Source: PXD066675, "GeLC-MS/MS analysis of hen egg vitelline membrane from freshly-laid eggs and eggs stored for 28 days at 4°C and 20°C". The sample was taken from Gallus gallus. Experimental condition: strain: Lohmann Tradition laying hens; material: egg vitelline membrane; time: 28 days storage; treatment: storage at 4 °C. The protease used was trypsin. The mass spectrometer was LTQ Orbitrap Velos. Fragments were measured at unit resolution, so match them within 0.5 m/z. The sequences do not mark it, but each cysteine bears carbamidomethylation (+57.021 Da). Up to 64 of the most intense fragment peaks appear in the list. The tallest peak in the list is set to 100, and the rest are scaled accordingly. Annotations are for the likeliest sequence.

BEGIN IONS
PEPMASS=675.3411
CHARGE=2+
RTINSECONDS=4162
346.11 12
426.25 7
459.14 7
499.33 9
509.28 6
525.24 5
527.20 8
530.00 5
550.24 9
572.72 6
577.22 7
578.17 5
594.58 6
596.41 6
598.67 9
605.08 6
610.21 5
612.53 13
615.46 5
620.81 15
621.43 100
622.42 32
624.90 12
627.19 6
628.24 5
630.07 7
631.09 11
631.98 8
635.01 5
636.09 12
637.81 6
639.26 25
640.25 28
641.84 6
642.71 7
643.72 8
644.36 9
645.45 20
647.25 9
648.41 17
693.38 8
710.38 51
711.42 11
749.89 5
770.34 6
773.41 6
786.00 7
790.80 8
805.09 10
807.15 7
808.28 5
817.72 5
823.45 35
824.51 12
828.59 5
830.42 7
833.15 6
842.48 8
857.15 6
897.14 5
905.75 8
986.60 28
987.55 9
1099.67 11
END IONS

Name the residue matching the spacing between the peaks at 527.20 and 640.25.
The spacing of 113.05 matches leucine or isoleucine (L/I), whose residue mass is 113.08.

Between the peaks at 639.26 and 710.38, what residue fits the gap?
Taking the difference yields 71.12, in agreement with alanine (A), residue mass 71.04.

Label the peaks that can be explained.
y5 (525.24), y6 (639.26), y7 (710.38), y8 (823.45), y9 (986.60), y10 (1099.67), y10^2+ (550.24), b4 (527.20), b5 (640.25), b3-H2O (346.11), b4-H2O (509.28), a4 (499.33), y8 13C (824.51), y9 13C (987.55)

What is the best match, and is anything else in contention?
YSIYIANYASGK
Confidence in the match: confident, 99%

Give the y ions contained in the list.
y5, y6, y7, y8, y9 and y10.